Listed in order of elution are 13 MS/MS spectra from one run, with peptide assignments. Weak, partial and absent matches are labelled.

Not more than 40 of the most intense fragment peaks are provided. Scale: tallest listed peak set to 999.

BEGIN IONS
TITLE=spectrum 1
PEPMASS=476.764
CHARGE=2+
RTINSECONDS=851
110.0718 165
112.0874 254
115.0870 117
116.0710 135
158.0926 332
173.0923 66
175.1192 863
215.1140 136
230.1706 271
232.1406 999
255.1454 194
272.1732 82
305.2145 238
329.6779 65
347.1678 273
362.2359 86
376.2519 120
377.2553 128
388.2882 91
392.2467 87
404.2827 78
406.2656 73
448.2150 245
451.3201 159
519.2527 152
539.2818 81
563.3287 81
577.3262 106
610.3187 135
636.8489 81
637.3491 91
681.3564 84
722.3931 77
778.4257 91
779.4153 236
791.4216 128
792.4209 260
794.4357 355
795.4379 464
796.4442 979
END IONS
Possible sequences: no confident match
Measured neutral mass: 951.513 Da

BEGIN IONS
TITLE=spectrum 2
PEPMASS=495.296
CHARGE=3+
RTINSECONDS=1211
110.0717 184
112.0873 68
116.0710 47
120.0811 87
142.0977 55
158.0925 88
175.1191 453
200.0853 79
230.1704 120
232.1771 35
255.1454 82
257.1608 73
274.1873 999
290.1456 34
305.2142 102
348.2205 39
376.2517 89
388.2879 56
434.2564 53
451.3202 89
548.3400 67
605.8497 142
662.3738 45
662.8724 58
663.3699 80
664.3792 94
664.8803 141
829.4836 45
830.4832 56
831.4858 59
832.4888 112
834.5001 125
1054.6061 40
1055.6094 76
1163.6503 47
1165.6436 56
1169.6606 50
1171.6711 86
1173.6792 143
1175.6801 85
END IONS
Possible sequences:
  [TMTpro]-ATGEK[TMTpro]DVR - 90%
Backbone bonds with an ion: 5 of 7
Measured neutral mass: 1482.866 Da
Peak labels:
175.1191	y1
274.1873	y2
376.2517	b1
663.3699	b4
548.3400	b5++
605.8497	b6++
158.0925	y1-NH3
257.1608	y2-NH3
112.0873	Imm-R-NH3
305.2142	intact tag

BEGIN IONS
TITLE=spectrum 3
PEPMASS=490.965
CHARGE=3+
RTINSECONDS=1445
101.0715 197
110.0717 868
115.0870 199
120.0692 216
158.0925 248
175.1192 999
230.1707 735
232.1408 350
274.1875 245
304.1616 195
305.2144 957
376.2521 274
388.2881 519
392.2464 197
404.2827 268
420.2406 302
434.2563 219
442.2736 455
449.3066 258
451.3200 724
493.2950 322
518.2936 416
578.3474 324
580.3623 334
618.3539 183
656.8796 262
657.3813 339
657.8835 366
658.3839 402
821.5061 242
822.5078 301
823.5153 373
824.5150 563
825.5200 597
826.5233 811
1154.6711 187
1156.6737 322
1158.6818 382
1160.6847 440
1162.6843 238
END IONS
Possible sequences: no confident match
Measured neutral mass: 1469.873 Da

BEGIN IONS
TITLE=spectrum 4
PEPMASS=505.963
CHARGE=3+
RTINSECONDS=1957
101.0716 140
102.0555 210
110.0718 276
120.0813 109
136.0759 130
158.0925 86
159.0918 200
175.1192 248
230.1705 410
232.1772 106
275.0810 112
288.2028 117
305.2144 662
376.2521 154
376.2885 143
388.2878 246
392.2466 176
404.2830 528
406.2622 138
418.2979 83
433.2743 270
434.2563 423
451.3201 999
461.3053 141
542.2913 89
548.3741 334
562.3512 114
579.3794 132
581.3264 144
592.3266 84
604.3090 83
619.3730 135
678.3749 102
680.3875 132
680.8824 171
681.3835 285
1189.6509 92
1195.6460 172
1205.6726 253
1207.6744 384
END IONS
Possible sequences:
  [TMTpro]-EFVRDNK[TMTpro] - 55%
Measured neutral mass: 1514.867 Da
Peak labels:
451.3201	y1
434.2563	b1
581.3264	b2
680.3875	b3
406.2622	a1
102.0555	Imm-E
120.0813	Imm-F
305.2144	intact tag

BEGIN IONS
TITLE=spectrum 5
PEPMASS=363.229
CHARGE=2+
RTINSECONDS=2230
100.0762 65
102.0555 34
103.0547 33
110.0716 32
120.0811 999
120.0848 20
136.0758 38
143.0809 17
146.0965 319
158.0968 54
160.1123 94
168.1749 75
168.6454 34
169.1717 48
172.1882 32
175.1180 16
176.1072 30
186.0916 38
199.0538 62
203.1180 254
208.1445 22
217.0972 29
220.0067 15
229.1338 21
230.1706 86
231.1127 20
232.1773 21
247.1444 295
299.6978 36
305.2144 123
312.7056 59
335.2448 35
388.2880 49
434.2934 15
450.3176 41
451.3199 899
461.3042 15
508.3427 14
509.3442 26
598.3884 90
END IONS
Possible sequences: none found
Measured neutral mass: 724.443 Da

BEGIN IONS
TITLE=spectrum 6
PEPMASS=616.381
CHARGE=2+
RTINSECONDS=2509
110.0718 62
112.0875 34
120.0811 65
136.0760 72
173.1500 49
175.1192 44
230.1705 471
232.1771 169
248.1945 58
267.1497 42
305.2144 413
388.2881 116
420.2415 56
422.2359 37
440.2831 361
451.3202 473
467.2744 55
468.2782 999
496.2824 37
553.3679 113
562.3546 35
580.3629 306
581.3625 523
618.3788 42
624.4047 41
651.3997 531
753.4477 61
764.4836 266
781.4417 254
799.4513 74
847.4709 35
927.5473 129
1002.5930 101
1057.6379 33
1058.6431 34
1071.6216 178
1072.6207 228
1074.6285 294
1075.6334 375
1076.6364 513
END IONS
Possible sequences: unknown
Measured neutral mass: 1230.747 Da

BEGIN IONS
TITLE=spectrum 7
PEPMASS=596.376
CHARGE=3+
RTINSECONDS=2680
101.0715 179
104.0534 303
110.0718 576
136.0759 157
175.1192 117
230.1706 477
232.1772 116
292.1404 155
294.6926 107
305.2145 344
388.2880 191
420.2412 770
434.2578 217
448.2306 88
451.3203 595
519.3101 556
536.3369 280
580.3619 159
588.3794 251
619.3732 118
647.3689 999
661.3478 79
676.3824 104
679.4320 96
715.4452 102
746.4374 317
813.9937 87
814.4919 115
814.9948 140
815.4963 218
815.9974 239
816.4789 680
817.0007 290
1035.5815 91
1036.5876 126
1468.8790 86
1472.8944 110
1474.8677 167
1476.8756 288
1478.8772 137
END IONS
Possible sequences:
  [TMTpro]-ELEK[TMTpro]VEK[TMTpro] - 80%
Measured neutral mass: 1786.106 Da
Peak labels:
451.3203	y1
580.3619	y2
679.4320	y3
434.2578	b1
676.3824	b3
305.2145	intact tag

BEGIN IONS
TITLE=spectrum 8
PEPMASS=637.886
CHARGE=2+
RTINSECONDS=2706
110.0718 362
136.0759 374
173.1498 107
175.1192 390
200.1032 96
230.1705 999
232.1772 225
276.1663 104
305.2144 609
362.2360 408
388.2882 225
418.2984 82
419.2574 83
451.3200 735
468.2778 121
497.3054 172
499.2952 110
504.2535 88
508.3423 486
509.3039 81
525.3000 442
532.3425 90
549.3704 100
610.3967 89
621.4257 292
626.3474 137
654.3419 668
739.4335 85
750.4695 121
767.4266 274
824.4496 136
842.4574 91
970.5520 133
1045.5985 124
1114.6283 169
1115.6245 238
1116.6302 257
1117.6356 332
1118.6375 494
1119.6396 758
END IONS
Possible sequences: not identified
Measured neutral mass: 1273.757 Da

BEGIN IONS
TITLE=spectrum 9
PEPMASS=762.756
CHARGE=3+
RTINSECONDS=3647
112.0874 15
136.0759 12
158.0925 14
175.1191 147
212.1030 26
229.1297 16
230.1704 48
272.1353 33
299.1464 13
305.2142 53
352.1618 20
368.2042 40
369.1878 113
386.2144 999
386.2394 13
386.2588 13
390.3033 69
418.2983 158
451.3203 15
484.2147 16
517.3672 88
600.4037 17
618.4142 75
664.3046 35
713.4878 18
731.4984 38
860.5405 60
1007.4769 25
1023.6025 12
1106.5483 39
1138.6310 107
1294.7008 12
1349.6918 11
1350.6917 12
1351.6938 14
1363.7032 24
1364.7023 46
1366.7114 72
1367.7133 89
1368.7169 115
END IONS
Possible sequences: unassigned
Measured neutral mass: 2285.246 Da

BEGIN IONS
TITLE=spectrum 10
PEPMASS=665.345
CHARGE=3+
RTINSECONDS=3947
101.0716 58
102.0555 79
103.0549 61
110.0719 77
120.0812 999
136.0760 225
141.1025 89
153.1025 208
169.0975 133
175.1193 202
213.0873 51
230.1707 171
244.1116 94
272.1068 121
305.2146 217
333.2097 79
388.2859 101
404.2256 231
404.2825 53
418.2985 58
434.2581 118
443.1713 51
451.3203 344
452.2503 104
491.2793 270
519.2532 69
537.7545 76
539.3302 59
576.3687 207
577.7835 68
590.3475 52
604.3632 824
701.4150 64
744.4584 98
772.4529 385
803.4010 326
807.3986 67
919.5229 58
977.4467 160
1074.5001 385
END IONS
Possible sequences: unknown
Measured neutral mass: 1993.013 Da

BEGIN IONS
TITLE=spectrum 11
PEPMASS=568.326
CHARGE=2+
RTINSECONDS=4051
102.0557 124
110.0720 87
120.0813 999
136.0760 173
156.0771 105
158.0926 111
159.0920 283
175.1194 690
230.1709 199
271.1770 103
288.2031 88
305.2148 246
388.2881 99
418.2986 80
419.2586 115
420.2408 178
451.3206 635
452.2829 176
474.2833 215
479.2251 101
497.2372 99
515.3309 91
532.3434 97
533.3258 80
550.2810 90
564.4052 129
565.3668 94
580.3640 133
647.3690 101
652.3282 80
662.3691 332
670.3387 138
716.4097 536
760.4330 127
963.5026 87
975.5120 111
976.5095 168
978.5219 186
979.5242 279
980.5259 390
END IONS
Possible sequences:
  [TMTpro]-DLNSNLR - 80%
Measured neutral mass: 1134.637 Da
Peak labels:
175.1194	y1
288.2031	y2
716.4097	y6
420.2408	b1
533.3258	b2
647.3690	b3
158.0926	y1-NH3
271.1770	y2-NH3
305.2148	intact tag

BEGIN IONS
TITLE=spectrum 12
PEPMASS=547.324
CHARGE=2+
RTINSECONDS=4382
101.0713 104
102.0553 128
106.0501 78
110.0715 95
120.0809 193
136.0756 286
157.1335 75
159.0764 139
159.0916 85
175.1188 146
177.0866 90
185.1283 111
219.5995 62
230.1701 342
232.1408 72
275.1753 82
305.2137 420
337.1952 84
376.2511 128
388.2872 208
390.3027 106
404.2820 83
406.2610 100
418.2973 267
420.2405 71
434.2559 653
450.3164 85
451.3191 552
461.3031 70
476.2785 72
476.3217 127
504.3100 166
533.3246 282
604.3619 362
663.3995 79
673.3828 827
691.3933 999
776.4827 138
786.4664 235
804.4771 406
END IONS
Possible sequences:
  [TMTpro]-EVASLLAS - 95%
Backbone bonds with an ion: 7 of 7
Measured neutral mass: 1092.633 Da
Peak labels:
106.0501	y1
177.0866	y2
434.2559	b1
533.3246	b2
604.3619	b3
691.3933	b4
804.4771	b5
159.0764	y2-H2O
673.3828	b4-H2O
786.4664	b5-H2O
406.2610	a1
663.3995	a4
776.4827	a5
157.1335	internal-LA-CO
185.1283	internal-LA
102.0553	Imm-E
305.2137	intact tag

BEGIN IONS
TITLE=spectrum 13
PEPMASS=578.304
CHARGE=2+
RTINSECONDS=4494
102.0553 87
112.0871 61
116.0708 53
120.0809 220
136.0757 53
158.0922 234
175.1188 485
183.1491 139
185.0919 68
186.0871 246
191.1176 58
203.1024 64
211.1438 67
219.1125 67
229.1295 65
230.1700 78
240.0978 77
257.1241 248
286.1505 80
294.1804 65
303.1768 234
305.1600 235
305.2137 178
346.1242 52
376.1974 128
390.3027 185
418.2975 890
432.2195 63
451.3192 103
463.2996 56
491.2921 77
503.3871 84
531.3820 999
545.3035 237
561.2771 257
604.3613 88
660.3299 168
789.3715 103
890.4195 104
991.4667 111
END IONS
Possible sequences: unknown
Measured neutral mass: 1154.593 Da

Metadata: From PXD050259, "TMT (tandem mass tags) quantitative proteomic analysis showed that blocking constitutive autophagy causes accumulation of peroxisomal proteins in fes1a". Sample origin: Arabidopsis thaliana. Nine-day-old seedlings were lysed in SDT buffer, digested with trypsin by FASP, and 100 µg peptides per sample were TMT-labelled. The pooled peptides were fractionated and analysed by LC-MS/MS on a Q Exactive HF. The sample: material: seedlings; medium: MS solid medium. The proteins were cleaved with trypsin. MS2 spectra: HCD, acquired on Q Exactive HF.